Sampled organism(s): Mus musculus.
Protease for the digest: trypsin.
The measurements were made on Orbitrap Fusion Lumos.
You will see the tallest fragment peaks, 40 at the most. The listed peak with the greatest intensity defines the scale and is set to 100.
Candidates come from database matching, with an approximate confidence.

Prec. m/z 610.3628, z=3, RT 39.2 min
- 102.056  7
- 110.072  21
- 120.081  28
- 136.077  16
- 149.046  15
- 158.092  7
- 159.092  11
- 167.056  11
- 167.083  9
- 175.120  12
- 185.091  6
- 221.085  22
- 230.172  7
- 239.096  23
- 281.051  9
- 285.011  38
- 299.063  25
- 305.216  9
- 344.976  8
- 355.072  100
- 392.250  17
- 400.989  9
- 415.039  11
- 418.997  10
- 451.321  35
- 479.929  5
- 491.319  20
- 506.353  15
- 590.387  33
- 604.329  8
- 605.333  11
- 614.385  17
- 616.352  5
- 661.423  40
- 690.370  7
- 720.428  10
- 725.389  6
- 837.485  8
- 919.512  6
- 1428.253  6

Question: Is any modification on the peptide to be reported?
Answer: Yes, list a TMTpro tag on the N-terminus and a TMTpro tag on K11.

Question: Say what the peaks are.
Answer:
y1 +K[+304.2071]	451.32
y2 +Y	614.39
b1 +[+304.2071]-S	392.25
b2 +V	491.32
b3 +V	590.39
b4 +A	661.42
imm. E	102.06
imm. Y	136.08
whole tag	305.22

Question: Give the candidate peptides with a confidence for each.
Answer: [+304.2071]-SVVAPSLEQYK[+304.2071]
Confidence: 0.99

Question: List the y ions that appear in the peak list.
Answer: y1 and y2.

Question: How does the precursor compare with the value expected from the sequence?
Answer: The calculated m/z is 610.3603, so the error is +4.1 ppm.

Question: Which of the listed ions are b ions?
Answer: b1, b2, b3 and b4.

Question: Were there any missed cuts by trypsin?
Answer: No site was missed.